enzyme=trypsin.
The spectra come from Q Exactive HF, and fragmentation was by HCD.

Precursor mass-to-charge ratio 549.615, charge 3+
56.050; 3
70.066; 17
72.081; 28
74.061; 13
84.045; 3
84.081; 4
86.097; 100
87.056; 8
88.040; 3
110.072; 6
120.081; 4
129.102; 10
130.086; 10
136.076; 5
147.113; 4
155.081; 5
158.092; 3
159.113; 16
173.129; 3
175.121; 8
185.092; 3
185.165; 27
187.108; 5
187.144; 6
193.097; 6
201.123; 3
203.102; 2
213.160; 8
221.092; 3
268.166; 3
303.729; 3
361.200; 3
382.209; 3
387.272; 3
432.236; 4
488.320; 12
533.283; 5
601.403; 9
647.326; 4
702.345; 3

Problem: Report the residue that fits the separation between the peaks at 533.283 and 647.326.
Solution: Observed 114.043, residue mass 114.043, matched to asparagine (N).

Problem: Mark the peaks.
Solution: 175.121 y1 +R, 361.200 y2 +W, 432.236 y3 +A, 533.283 y4 +T, 647.326 y5 +N, 213.160 b2 +VI, 702.345 b7, 158.092 y1-NH3, 185.165 a2, 155.081 internal PG, 193.097 internal GY-CO, 221.092 internal GY, 268.166 internal PGL, 382.209 internal PGLN, 70.066 immonium P, 72.081 immonium V, 74.061 immonium T, 86.097 immonium L/I, 87.056 immonium N, 88.040 immonium D, 136.076 immonium Y

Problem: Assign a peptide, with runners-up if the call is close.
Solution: VIGYDPGLNANTAWR (99%)

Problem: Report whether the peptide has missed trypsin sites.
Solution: It has none.